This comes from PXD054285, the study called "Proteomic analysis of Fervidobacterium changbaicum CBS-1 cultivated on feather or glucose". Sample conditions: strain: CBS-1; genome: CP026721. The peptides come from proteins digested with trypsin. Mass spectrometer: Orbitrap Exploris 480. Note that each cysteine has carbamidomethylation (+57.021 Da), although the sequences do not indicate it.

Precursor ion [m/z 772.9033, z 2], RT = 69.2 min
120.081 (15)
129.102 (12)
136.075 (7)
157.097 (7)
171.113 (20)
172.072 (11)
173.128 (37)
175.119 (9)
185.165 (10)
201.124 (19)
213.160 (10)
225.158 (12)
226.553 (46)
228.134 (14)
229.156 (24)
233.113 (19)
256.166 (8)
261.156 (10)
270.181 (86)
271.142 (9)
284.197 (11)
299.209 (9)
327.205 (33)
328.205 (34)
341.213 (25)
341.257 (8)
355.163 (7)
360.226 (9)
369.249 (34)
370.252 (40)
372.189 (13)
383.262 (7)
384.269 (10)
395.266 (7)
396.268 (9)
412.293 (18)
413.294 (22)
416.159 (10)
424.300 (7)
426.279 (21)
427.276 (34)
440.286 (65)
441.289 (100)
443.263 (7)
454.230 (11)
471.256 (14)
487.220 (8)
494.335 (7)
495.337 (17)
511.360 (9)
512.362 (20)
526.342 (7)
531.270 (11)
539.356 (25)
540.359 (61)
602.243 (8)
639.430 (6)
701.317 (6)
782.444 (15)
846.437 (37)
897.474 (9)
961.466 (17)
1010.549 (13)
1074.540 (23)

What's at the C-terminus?
That is lysine (K).

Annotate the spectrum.
261.16 y2, 360.23 y3, 846.44 y7, 961.47 y8, 201.12 b2, 372.19 b4, 471.26 b5, 129.10 y1-H2O, 782.44 y7-CH4SO, 897.47 y8-CH4SO, 1010.55 y9-CH4SO, 355.16 b4-NH3, 454.23 b5-NH3, 173.13 a2, 443.26 a5

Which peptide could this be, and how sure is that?
SLGNVIDPM[Oxidation]EIVNK
Probability correct: 0.99

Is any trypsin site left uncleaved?
Zero.

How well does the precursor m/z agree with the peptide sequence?
The error is +0.3 ppm, given a calculated m/z of 772.9031.